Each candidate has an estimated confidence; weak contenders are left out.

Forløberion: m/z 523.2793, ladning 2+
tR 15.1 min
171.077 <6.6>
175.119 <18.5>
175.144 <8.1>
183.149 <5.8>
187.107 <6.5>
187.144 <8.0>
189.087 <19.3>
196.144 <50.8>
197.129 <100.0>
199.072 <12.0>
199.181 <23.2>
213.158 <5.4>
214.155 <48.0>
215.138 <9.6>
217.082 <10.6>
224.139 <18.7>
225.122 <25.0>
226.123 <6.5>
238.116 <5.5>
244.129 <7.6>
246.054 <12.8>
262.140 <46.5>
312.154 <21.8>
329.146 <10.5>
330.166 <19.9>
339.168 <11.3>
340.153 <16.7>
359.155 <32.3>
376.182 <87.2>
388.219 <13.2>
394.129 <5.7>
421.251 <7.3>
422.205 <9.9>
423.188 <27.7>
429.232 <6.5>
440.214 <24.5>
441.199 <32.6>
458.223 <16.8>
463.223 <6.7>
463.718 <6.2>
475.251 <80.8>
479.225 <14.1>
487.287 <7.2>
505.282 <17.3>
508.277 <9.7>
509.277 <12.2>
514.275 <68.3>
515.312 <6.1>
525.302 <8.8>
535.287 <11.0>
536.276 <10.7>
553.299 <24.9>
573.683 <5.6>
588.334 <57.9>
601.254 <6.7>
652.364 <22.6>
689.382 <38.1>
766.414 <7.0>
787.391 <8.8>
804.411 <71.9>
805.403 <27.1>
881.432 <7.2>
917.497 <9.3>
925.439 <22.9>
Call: QLDTLVNDK [near certain, 99%]
Formula: C44H76N12O17; Calculated mass: 1044.5451 Da; Mass error: -1.0 ppm; Share of listed intensity explained: 72%; Bonds covered: 7 of 8; From protein: Keratin 4 (KRT4, M3Y5M4); Protein positions: 207-215; Observed mass: 1044.544 Da
Annotation: 262.140 [y2] | 376.182 [y3] | 475.251 [y4] | 588.334 [y5] | 689.382 [y6] | 804.411 [y7] | 917.497 [y8] | 458.223 [b4] | 244.129 [y2-H2O] | 359.155 [y3-NH3] | 224.139 [b2-H2O] | 225.122 [b2-NH3] | 339.168 [b3-H2O] | 340.153 [b3-NH3] | 440.214 [b4-H2O] | 441.199 [b4-NH3] | 553.299 [b5-H2O] | 652.364 [b6-H2O] | 766.414 [b7-H2O] | 881.432 [b8-H2O] | 214.155 [a2] | 514.275 [precursor-H2O²⁺] | 187.144 [internal TL-CO] | 189.087 [internal DT-CO] | 197.129 [internal TL-H2O] | 199.072 [internal DT-H2O] | 213.158 [internal LV] | 215.138 [internal TL] | 217.082 [internal DT] | 312.154 [internal LDT-H2O] | 329.146 [internal VND] | 330.166 [internal LDT] | 429.232 [internal DTLV]

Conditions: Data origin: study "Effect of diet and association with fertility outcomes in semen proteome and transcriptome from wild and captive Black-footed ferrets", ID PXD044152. Sample: Mustela nigripes. Semen pellets lysed in RIPA buffer with protease/phosphatase inhibitors; S-Trap tryptic digestion; C18 nanoLC (60 min) on Orbitrap Exploris 480, data-dependent top-30 HCD acquisition; label-free quantification with MSFragger/IonQuant. Digestion enzyme: trypsin.